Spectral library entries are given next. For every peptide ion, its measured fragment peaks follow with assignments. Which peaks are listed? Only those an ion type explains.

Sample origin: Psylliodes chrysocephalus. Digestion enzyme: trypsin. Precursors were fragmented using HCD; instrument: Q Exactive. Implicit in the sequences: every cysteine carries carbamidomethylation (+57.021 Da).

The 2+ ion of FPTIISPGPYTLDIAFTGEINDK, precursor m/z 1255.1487
181.097 55 internal PT-H2O
187.145 22 internal TI-CO
199.107 83 internal PT
215.139 35 internal TI
217.133 89 a2
227.176 29 internal II
245.129 97 b2
262.139 46 y2
294.181 155 internal PTI-H2O
312.192 202 internal PTI
328.165 201 b3-H2O
346.176 312 b3
359.159 37 y3-NH3
376.182 158 y3
415.198 40 internal PGPY
415.253 33 internal TIIS
425.276 201 internal PTII
431.265 247 a4
441.250 279 b4-H2O
459.260 342 b4
489.267 112 y4
512.307 74 internal PTIIS
544.350 268 a5
554.334 107 b5-H2O
572.345 301 b5
618.303 29 y5
629.329 30 internal PGPYTL
631.384 65 a6
641.367 217 b6-H2O
659.377 279 b6
675.332 137 y6
776.378 186 y7
813.457 47 b8
848.929 27 y15++
923.448 179 y8
925.963 330 y17++
969.480 192 y18++
994.485 239 y9
1073.569 35 b10
1107.567 185 y10
1222.596 131 y11
1246.151 49 precursor-H2O++
1335.681 75 y12
1402.724 50 b13
1436.729 90 y13
1515.821 29 b14
1586.842 26 b15
1599.798 31 y14
1696.840 127 y15
1753.867 196 y16
1832.925 51 y17-H2O
1833.900 60 y17-NH3
1850.923 999 y17
1919.925 44 y18-H2O
1937.954 519 y18
2051.034 187 y19
2265.188 32 y21
Conf.: 99%

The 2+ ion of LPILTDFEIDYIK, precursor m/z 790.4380
120.081 431 F immonium
129.102 192 y1-H2O
130.087 123 y1-NH3
136.076 183 Y immonium
147.113 208 y1
183.149 821 a2
199.180 106 internal IL-CO
201.123 54 internal ID-CO
211.144 999 b2
215.140 49 internal LT
227.175 76 internal IL
229.119 52 internal ID
243.132 63 internal EI
260.197 149 y2
324.228 516 b3
328.225 63 internal ILT
409.317 94 a4
423.261 128 y3
437.313 110 b4
538.285 120 y4
540.303 64 internal PILTD
651.370 77 y5
724.889 45 y12-H2O++
733.894 283 y12++
780.415 71 y6
927.484 161 y7
929.500 68 b8
1042.512 180 y8
1143.556 441 y9
1157.612 68 b10
1238.631 54 y10-H2O
1256.640 517 y10
1369.725 208 y11
1466.774 44 y12
Conf.: 99%

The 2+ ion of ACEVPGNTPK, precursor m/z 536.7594
84.045 20 E-H2O immonium
84.081 171 K-NH3 immonium
102.055 70 E immonium
129.102 315 y1-H2O
130.086 39 y1-NH3
147.113 103 y1
204.080 125 a2
232.075 606 b2
244.165 142 y2
269.123 33 internal PGN
361.117 499 b3
370.171 120 internal PGNT
389.146 61 internal CEV
432.191 67 a4
460.186 24 b4
516.276 37 y5
595.315 75 y6-H2O
596.309 24 y6-NH3
613.330 999 y6
712.399 172 y7
823.428 41 y8-H2O
829.351 23 b8
841.447 183 y8
Conf.: 99%